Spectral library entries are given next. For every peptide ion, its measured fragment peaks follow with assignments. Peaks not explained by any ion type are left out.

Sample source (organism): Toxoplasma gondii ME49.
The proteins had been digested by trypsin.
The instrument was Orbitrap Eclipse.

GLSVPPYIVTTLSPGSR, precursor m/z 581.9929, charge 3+
136.075[5] <imm Y>, 143.118[27] <a2+>, 171.113[13] <b2+>, 175.120[6] <y1+>, 240.135[26] <b3-H2O+>,
258.146[11] <b3+>, 261.124[11] <internal-PY>, 339.202[15] <b4-H2O+>, 358.174[15] <internal-PPY>, 416.227[22] <y4+>,
471.259[10] <internal-PPYI>, 503.260[38] <y5+>, 616.343[23] <y6+>, 685.380[8] <y13-H2O++>, 694.385[100] <y13++>,
717.392[20] <y7+>, 809.459[11] <b8-H2O+>, 818.439[48] <y8+>, 827.467[11] <b8+>, 917.506[26] <y9+>
Reliability: near certain, 99%

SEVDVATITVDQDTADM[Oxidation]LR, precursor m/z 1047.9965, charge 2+
175.119[17] <y1+>, 189.087[17] <a2+>, 215.103[16] <internal-VD>, 217.082[75] <b2+>, 316.151[20] <b3+>,
371.241[18] <y3-CH4SO+>, 413.168[27] <b4-H2O+>, 431.178[75] <b4+>, 435.240[17] <y3+>, 502.251[17] <a5+>,
512.239[17] <b5-H2O+>, 530.246[24] <b5+>, 658.349[22] <y6-CH4SO+>, 684.324[24] <b7-H2O+>, 722.351[23] <y6+>,
901.436[21] <y8-CH4SO+>, 965.432[22] <y8+>, 1016.464[40] <y9-CH4SO+>, 1080.462[45] <y9+>, 1115.536[18] <y10-CH4SO+>,
1179.530[28] <y10+>, 1216.582[68] <y11-CH4SO+>, 1280.579[72] <y11+>, 1281.584[100] <y11+ isotope>, 1329.667[19] <y12-CH4SO+>,
1393.653[27] <y12+>, 1430.704[31] <y13-CH4SO+>, 1431.719[51] <y13-CH4SO+ isotope>, 1494.714[27] <y13+>, 1501.745[26] <y14-CH4SO+>,
1565.738[27] <y14+>
Reliability: near certain, 99%

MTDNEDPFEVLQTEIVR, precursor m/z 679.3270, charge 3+
120.081[61] <imm F>, 175.119[26] <y1+>, 217.134[15] <internal-PF-CO>, 242.150[14] <internal-LQ>, 245.128[13] <internal-PF>,
374.171[22] <internal-PFE>, 387.272[14] <y3+>, 473.239[11] <internal-PFEV>, 516.314[24] <y4+>, 617.363[74] <y5+>,
706.238[33] <b6+>, 727.414[20] <y6-H2O+>, 728.399[27] <y6-NH3+>, 745.422[100] <y6+>, 858.507[66] <y7+>,
950.359[16] <b8+>, 957.577[29] <y8+>, 1079.402[37] <b9+>, 1086.625[17] <y9+>, 1178.474[11] <b10+>
Reliability: near certain, 99%

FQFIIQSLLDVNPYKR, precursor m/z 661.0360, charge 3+
120.081[100] <imm F>, 175.119[13] <y1+>, 216.098[5] <internal-QS>, 233.165[27] <internal-FI-CO>, 242.150[14] <internal-IQ>,
248.139[6] <a2+>, 259.108[20] <b2-NH3+>, 261.160[27] <internal-FI>, 276.134[71] <b2+>, 311.172[6] <internal-VNP>,
329.183[12] <internal-IQS>, 374.243[5] <internal-FII>, 389.220[10] <internal-QFI>, 423.203[21] <b3+>, 442.266[5] <internal-IIQS>,
536.284[5] <b4+>, 563.331[28] <y4+>, 602.839[10] <y10++>, 657.862[9] <y11-H2O++>, 658.360[17] <y11-NH3++>,
666.867[18] <y11++>, 677.372[28] <y5+>, 723.409[27] <y12++>, 776.441[33] <y6+>, 779.951[12] <y13++>,
780.453[14] <y13++ isotope>, 853.485[27] <y14++>, 853.987[34] <y14++ isotope>, 891.467[49] <y7+>, 909.003[6] <y15-NH3++>,
1004.550[54] <y8+>, 1117.633[22] <y9+>, 1204.667[50] <y10+>, 1315.701[8] <y11-NH3+>, 1332.722[22] <y11+>,
1445.802[11] <y12+>
Reliability: near certain, 99%

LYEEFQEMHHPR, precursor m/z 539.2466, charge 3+
110.071[13] <imm H>, 120.080[25] <imm F>, 136.075[100] <imm Y>, 175.119[16] <y1+>, 249.160[75] <a2+>,
259.092[11] <internal-EE>, 272.172[70] <y2+>, 277.154[15] <b2+>, 409.231[44] <y3+>, 546.297[25] <y4+>,
596.775[11] <y9-H2O++>, 661.298[11] <y10-H2O++>, 661.786[15] <y10-NH3++>, 670.294[19] <y10++>, 677.334[20] <y5+>,
806.374[38] <y6+>, 934.430[21] <y7+>, 1081.511[11] <y8+>, 1082.508[13] <y8+ isotope>
Reliability: very likely, 90%

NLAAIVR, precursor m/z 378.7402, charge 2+
72.081[11] <imm V>, 86.096[96] <imm L/I>, 158.092[6] <y1-NH3+>, 175.119[41] <y1+>, 185.128[6] <internal-LA>,
200.140[67] <a2+>, 211.108[5] <b2-NH3+>, 228.135[11] <b2+>, 256.166[11] <internal-LAA>, 257.161[17] <y2-NH3+>,
274.188[14] <y2+>, 387.272[13] <y3+>, 458.310[42] <y4+>, 529.347[100] <y5+>
Reliability: near certain, 99%